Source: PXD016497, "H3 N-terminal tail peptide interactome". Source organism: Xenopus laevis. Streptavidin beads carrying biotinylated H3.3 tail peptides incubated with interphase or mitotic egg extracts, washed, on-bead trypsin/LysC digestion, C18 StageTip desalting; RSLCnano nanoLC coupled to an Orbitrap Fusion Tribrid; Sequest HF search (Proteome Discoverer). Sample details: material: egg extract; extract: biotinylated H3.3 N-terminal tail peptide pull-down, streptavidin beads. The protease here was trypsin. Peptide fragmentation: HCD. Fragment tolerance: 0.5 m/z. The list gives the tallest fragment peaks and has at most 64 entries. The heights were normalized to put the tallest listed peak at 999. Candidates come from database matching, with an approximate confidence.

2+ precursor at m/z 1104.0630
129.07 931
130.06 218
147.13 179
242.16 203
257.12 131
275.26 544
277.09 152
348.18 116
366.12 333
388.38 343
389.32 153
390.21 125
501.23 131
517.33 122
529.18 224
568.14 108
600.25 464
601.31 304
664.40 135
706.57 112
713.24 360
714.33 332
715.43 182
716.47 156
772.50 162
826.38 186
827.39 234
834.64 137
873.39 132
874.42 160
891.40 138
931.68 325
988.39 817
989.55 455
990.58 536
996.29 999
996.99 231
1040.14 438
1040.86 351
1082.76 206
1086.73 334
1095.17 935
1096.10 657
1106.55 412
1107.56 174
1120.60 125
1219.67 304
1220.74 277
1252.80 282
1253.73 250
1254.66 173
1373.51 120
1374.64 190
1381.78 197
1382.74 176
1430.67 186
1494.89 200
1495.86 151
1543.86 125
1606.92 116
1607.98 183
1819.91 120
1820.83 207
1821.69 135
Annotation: 129.07 -> y1-H2O, 147.13 -> y1, 257.12 -> y2-H2O, 275.26 -> y2, 388.38 -> y3, 517.33 -> y4, 664.40 -> y5, 772.50 -> b15++, 834.64 -> y7, 873.39 -> b7, 931.68 -> y17++, 988.39 -> b8, 989.55 -> b8 isotope, 996.29 -> y18++, 1095.17 -> p-H2O++, 1120.60 -> y11, 1219.67 -> y12, 1220.74 -> y12 isotope, 1373.51 -> b13, 1430.67 -> b14, 1543.86 -> b15, 1819.91 -> b17
Best match: TDELREEDVGTGAGLFEIKK
Match probability: 99%
Mods: none
Molecular formula: C95H155N25O35
Calculated monoisotopic mass: 2206.1117 Da
Precursor mass error: -0.1 ppm
Bonds covered: 12 of 19